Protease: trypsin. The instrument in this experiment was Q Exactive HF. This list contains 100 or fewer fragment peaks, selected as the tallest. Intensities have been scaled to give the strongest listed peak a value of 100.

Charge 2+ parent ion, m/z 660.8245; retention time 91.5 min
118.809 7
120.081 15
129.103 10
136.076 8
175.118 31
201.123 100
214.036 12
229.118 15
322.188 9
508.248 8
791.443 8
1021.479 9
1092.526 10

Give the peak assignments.
201.123,a2
175.118,y1
229.118,b2
120.081,immonium F
1092.526,y10
1021.479,y9
322.188,y2
791.443,y7
508.248,y4

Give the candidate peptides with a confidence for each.
DIADDAVLGEFR (99%)

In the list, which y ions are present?
y1, y2, y4, y7, y9 and y10.

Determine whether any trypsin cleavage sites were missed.
Zero missed sites.

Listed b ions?
b2.